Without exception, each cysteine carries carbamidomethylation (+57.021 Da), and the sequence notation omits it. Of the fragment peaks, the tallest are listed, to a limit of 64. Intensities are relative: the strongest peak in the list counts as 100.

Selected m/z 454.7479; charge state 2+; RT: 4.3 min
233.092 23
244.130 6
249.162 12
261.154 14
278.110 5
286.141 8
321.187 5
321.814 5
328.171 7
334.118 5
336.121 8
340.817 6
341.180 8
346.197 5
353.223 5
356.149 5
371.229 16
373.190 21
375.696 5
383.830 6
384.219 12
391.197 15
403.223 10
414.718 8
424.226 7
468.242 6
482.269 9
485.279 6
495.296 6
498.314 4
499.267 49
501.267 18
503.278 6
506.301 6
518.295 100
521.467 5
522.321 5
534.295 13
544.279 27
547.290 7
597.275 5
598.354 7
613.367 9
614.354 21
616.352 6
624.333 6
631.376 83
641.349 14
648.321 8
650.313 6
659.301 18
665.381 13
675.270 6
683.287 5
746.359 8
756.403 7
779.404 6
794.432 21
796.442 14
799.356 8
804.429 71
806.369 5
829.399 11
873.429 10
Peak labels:
  518.30 y4
  631.38 y5
  614.35 y5-NH3
  373.19 b3-H2O
  794.43 y6
  501.27 y4-NH3
  371.23 internal IKE
  391.20 b3
  261.15 y2
  613.37 y5-H2O
  244.13 y2-NH3
  278.11 b2
Candidates, best first:
* NYIKENK 90%
PTMs: none
Molecular formula: C40H65N11O13
Theoretical neutral mass: 907.4763 Da
Mass error: +5.4 ppm
Share of listed intensity explained: 38%
Bond coverage: 4 of 6
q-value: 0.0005
Order taken from the database: K4-E5, N6-K7

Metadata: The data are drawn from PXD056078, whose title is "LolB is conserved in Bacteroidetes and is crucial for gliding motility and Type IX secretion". Species sampled: Flavobacterium johnsoniae. Digestion protease: trypsin. Tandem mass spectra were obtained on timsTOF Pro.